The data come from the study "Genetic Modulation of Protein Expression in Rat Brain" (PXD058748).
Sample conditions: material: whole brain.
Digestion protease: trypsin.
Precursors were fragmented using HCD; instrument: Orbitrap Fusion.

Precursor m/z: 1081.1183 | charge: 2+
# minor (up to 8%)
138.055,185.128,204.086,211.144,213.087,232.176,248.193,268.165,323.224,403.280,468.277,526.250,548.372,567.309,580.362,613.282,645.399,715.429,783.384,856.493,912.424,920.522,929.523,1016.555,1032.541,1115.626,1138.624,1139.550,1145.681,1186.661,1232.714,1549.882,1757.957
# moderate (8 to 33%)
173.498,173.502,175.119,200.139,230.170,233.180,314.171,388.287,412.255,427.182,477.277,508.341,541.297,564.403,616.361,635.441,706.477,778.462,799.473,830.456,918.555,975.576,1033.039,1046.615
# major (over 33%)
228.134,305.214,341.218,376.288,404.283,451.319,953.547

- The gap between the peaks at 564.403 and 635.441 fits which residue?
  Gap: 71.038 | Match: alanine (A) | Residue mass: 71.037

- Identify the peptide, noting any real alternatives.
  (+304.21)-VPDVDVSVAGPDAALK(+304.21), probability 99%

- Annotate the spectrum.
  {"y1": 451.319, "y2": 564.403, "y3": 635.441, "y4": 706.477, "y6": 918.555, "y7": 975.576, "y8": 1046.615, "y9": 1145.681, "y10": 1232.714, "y15": 1757.957, "b1": 404.283, "b3": 616.361, "b4": 715.429, "b5": 830.456, "b6": 929.523, "b7": 1016.555, "b8": 1115.626, "b9": 1186.661, "a1": 376.288, "int AL": 185.128, "int PD": 213.087, "int VAG": 228.134, "int VDV": 314.171, "int PDVD": 427.182, "int PDVDV": 526.250, "int PDVDVS": 613.282, "intact tag": 305.214}